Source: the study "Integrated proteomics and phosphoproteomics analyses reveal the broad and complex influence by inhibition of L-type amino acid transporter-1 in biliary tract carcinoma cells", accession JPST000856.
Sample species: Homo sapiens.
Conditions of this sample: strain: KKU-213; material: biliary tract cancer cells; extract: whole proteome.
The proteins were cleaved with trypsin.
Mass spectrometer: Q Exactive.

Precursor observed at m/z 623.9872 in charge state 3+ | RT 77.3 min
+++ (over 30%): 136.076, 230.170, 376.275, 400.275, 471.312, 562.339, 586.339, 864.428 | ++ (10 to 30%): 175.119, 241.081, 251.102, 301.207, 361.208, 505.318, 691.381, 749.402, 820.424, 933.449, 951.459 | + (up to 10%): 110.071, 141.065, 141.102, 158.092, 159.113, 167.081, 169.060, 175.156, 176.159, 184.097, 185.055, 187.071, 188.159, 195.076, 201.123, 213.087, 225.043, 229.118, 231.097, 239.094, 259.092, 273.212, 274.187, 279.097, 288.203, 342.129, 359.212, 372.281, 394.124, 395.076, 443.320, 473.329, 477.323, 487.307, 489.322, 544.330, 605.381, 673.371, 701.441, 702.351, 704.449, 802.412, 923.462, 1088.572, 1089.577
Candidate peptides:
* [+229.1629]-AVAN[+0.9840]YDSVEEGEK[+229.1629] (confidence 99%)
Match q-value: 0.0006
Organism: Homo sapiens
Explained peaks: 376.28 is y1 | 505.32 is y2 | 562.34 is y3 | 691.38 is y4 | 820.42 is y5 | 301.21 is b1 | 400.28 is b2 | 471.31 is b3 | 586.34 is b4 | 749.40 is b5 | 864.43 is b6 | 951.46 is b7 | 487.31 is y2-H2O | 544.33 is y3-H2O | 673.37 is y4-H2O | 802.41 is y5-H2O | 933.45 is b7-H2O | 273.21 is a1 | 372.28 is a2 | 443.32 is a3 | 923.46 is a7 | 187.07 is int(AN[+0.9840]) | 201.12 is int(VE-CO) | 229.12 is int(VE) | 231.10 is int(EE-CO) | 241.08 is int(EE-H2O) | 251.10 is int(N[+0.9840]Y-CO) | 259.09 is int(EE) | 279.10 is int(N[+0.9840]Y) | 394.12 is int(N[+0.9840]YD) | 136.08 is immonium Y | 230.17 is tag ion